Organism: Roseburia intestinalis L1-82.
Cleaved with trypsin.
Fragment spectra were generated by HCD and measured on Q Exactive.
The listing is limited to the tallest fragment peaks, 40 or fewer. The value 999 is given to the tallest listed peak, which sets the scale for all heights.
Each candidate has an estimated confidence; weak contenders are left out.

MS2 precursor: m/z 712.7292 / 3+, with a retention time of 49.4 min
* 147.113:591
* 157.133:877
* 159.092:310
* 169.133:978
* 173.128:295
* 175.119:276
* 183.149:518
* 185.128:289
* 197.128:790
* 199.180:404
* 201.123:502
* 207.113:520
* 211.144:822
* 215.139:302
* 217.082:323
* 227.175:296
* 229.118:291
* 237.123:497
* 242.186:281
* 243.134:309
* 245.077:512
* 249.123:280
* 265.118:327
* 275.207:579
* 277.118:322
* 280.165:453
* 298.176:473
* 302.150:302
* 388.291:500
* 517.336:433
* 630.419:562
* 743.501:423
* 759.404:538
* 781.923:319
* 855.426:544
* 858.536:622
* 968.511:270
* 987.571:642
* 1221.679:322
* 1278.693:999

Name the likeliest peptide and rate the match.
* IPVTYAGGVGSFEDLLELKK (0.99)

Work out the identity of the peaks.
y1 = 147.113; int. PV-CO = 169.133; int. VT-CO = 173.128; a2 = 183.149; int. PV = 197.128; int. LL-CO = 199.180; int. VT = 201.123; b2 = 211.144; int. LE-CO = 215.139; int. ED-CO = 217.082; int. LL = 227.175; int. DL = 229.118; int. TY-CO = 237.123; int. LK = 242.186; int. LE = 243.134; int. ED = 245.077; int. FE-CO = 249.123; int. TY = 265.118; y2 = 275.207; int. FE = 277.118; int. PVT-H2O = 280.165; int. PVT = 298.176; y3 = 388.291; y4 = 517.336; y5 = 630.419; y6 = 743.501; b8 = 759.404; y15^2+ = 781.923; y7 = 858.536; y8 = 987.571; y10 = 1221.679; y11 = 1278.693

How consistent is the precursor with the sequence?
We calculate m/z 712.7244, so the error is +6.7 ppm.

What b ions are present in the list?
b2 and b8.

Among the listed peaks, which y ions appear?
y1, y2, y3, y4, y5, y6, y7, y8, y10, y11 and y15.

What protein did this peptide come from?
1-(5-phosphoribosyl)-5-[(5-phosphoribosylamino)methylideneamino]imidazole-4-carboxamide isomerase (hisA, C7GAD9), residues 207 to 226.